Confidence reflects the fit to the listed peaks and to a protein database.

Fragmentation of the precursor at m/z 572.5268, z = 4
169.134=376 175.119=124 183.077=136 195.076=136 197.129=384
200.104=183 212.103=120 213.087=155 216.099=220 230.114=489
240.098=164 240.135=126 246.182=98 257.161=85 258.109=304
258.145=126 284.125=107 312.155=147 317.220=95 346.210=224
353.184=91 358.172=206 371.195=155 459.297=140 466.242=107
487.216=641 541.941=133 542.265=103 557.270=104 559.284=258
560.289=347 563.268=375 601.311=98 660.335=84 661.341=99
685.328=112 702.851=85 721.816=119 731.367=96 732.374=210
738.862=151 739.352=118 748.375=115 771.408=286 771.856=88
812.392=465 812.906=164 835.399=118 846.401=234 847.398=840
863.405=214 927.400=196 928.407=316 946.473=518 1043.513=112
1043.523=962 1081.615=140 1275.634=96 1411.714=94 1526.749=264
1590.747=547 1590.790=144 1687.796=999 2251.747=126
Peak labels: y2 = 246.18 | y3 = 317.22 | y7 = 771.41 | y11 = 1275.63 | y12²⁺ = 702.85 | y14 = 1590.75 | y15 = 1687.80 | y15³⁺ = 563.27 | b2 = 230.11 | b3 = 358.17 | b4 = 487.22 | b7 = 812.39 | y13-CH4SO = 1411.71 | y14-CH4SO = 1526.75 | y15-H2O²⁺ = 835.40 | b2-H2O = 212.10 | b2-NH3 = 213.09 | int. PN[Deamidated]A = 284.13 | int. QEI-H2O = 353.18 | int. QEI = 371.20
Peptide: TQQEIPN[Deamidated]AETM[Oxidation]KQTESHAVK (prob. 80%) / TQQEIPNAETM[Oxidation]KQ[Deamidated]TESHAVK (prob. 5%)
The peaks do not settle the modification site.
Observed mass: 2286.078 Da

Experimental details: Sampled organism(s): Enterobacter cloacae. Sample conditions: strain: ATCC 23355; material: cell lysate; extract: streptavidin enrichment of click-labelled proteins. Enzyme used for proteolysis: trypsin. The mass spectrometer was Q Exactive Plus. The peak lists were processed by MaxQuant, which moves fragments of known charge to their 1+ m/z.